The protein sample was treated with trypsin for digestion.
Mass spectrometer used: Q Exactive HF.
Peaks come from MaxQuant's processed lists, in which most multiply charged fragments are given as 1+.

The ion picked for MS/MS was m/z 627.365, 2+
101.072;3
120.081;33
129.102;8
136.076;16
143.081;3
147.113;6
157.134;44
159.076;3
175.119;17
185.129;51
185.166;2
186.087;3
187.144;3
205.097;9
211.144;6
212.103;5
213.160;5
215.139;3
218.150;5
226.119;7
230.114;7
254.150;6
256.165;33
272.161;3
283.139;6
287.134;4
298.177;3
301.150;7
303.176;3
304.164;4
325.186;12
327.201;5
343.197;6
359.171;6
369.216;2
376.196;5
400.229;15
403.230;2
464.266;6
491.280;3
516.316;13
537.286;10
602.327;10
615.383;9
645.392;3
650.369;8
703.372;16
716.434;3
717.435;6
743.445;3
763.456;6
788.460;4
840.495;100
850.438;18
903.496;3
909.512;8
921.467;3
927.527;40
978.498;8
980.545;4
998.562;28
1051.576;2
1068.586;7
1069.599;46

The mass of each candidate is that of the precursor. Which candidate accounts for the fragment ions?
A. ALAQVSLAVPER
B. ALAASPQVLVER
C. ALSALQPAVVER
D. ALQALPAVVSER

ALAASPQVLVER, labeled B. Matched ions (b and y): 6 for A, 14 for B, 7 for C and 4 for D.

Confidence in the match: near certain
Labelled peaks: 175.119 y1; 304.164 y2; 403.230 y3; 516.316 y4; 615.383 y5; 743.445 y6; 840.495 y7; 927.527 y8; 464.266 y8++; 998.562 y9; 1069.599 y10; 185.129 b2; 256.165 b3; 327.201 b4; 287.134 y2-NH3; 909.512 y8-H2O; 980.545 y9-H2O; 157.134 a2; 143.081 internal AA; 159.076 internal AS; 185.166 internal VL-CO; 212.103 internal AAS-H2O; 213.160 internal VL; 226.119 internal PQ; 230.114 internal AAS; 325.186 internal PQV; 343.197 internal LAAS; 101.072 immonium Q